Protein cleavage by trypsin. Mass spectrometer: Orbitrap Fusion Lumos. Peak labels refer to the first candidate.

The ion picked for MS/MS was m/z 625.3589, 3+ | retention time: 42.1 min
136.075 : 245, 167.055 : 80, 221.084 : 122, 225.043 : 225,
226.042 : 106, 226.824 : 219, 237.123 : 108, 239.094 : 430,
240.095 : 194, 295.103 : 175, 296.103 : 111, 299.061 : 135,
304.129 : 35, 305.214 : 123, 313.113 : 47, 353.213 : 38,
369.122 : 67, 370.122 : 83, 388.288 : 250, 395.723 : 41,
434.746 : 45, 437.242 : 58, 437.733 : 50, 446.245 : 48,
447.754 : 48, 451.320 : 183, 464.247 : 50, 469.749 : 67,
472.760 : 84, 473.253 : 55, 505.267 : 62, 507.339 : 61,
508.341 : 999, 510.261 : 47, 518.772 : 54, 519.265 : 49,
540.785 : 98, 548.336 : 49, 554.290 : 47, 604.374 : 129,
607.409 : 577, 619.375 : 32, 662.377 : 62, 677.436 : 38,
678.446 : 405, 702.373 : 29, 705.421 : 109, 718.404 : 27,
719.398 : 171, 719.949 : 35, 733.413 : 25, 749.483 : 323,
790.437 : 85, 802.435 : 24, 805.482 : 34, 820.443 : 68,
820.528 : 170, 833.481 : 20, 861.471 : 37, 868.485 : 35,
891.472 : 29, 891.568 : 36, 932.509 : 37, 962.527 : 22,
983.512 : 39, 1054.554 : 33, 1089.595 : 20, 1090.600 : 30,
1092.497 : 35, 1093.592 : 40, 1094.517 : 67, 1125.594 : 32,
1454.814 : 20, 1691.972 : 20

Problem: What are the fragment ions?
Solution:
y(1): 451.320
y(2): 508.341
y(3): 607.409
y(4): 678.446
y(5): 749.483
y(6): 820.528
y(9)++: 719.949
y(11)++: 805.482
b(5): 868.485
b(5)++: 434.746
b(6): 983.512
b(7): 1054.554
b(8): 1125.594
b(3)-H2O: 304.129
b(7)-H2O++: 518.772
b(7)-NH3++: 519.265
b(8)-H2O++: 554.290
a(2): 237.123
int. K(tmtpro)D: 548.336
int. GNK(tmtpro): 604.374
int. K(tmtpro)DA: 619.375
int. NK(tmtpro)D: 662.377
int. TGNK(tmtpro): 705.421
int. GNK(tmtpro)D: 719.398
int. NK(tmtpro)DA: 733.413
imm(Y): 136.075
cleaved tag: 305.214

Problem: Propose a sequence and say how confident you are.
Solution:
* YTGNK(tmtpro)DAAAAVGK(tmtpro) (0.99)

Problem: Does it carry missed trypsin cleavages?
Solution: 1 found, after K5.

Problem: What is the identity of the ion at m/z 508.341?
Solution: That peak, m/z 508.341, is y(2): the last 2 residues (GK), charge 1+.

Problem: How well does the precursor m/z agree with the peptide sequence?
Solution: The m/z calculates to 625.3591, so the error is -0.3 ppm.